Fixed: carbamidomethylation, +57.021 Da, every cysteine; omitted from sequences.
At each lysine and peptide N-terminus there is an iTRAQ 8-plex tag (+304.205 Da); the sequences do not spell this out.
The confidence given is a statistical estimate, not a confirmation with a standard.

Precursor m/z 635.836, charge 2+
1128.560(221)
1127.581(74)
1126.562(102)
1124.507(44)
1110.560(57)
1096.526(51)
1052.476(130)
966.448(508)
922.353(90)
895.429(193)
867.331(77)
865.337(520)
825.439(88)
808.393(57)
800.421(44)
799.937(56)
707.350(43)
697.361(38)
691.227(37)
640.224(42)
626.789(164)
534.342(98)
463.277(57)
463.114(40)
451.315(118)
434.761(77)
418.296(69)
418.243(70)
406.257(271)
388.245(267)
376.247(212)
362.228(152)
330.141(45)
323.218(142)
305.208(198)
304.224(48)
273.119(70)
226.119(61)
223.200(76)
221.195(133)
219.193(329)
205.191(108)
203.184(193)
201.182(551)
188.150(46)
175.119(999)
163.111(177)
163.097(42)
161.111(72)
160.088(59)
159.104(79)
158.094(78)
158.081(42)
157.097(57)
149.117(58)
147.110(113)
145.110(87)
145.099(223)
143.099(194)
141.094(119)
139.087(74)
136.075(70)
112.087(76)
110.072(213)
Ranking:
- ASTFNVGDR	0.99
Modified residues: only the fixed ones
Monoisotopic mass: 1269.6620 Da
Matched intensity: 22%
Bond coverage: 5 of 8
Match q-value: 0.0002
Taxon: Penaeus vannamei
Precursor neutral mass: 1269.657 Da
Stretches of unproven order: F4-N5, V6-D8
Interpreted peaks:
* 175.119 = y1
* 707.350 = y6
* 808.393 = y7
* 895.429 = y8
* 376.247 = b1
* 463.277 = b2
* 825.439 = b5
* 158.094 = y1-NH3
* 273.119 = y2-NH3
* 330.141 = y3-NH3
* 112.087 = R-NH3 immonium

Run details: Sample species: Penaeus vannamei. The digesting enzyme was trypsin. Data were collected on Q Exactive HF.